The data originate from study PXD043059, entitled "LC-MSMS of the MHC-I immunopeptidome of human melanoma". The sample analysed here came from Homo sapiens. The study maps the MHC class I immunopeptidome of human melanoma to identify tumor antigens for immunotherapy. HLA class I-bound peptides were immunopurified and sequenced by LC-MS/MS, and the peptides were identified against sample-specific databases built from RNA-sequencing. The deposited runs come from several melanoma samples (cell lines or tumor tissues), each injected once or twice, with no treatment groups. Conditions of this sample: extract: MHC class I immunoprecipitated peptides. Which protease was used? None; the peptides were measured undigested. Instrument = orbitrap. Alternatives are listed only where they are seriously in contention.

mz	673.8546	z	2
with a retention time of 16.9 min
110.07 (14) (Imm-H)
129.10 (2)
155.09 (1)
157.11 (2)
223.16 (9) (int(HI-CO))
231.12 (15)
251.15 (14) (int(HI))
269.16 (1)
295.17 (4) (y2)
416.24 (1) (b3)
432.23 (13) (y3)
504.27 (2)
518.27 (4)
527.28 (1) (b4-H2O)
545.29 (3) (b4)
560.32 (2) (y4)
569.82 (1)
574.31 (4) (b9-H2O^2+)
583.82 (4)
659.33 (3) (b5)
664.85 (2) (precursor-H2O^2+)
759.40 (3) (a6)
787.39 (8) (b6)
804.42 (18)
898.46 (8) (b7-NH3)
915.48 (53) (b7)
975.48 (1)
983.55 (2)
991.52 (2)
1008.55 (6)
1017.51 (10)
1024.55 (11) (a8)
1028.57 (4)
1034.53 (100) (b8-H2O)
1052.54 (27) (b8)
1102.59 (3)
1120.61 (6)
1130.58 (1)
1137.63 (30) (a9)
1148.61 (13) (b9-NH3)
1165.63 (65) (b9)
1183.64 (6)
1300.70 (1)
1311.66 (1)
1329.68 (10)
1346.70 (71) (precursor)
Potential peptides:
  RMKENQKHIY, 99%
Elemental formula: C58H95N19O16S
Calculated mass: 1345.6925 Da
Precursor mass error: +1.6 ppm
Share of listed intensity explained: 82%
Bond coverage: 7 of 9
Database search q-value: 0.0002
From protein: Heat shock protein HSP 90-alpha (HSP90AA1, P07900)
Protein's organism: Homo sapiens
Measured neutral mass: 1345.695 Da